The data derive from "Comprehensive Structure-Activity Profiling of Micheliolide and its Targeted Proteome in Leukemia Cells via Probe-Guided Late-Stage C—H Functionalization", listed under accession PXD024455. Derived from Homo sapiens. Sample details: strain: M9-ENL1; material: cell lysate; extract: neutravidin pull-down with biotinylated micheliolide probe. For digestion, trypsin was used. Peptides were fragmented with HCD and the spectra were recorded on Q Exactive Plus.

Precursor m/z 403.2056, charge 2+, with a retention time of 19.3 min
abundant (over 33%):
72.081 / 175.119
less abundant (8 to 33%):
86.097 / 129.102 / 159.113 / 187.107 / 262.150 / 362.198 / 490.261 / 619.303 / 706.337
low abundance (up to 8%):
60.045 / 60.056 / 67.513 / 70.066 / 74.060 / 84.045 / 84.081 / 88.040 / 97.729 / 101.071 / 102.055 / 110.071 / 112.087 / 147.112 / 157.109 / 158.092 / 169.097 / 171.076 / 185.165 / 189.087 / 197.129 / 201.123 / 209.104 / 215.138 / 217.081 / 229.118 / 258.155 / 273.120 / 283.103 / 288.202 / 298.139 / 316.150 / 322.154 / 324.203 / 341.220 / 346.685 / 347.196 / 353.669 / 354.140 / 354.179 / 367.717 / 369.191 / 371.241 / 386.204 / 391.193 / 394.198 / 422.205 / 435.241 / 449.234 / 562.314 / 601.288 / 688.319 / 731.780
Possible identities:
1) VSEVESR [99%]
Modified residues: none
Elemental formula: C32H56N10O14
Precursor error: -1.4 ppm
Explained intensity: 70%
Bonds covered: 6 of 6
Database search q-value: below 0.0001
Protein's organism: Homo sapiens
Neutral mass: 804.397 Da
Order not shown by the fragments: none
Explained peaks: immonium S (60.05), immonium V (72.08), immonium E-H2O (84.05), immonium E (102.06), immonium R-NH3 (112.09), y1-H2O (157.11), y1-NH3 (158.09), a2 (159.11), b2-H2O (169.10), y1 (175.12), b2 (187.11), internal SE-CO (189.09), internal EV-CO (201.12), internal SE (217.08), internal EV (229.12), y2 (262.15), b3-H2O (298.14), b3 (316.15), y6++ (353.67), y3 (391.19), precursor-H2O++ (394.20), y4 (490.26), y5-H2O (601.29), y5 (619.30), y6-H2O (688.32), y6 (706.34)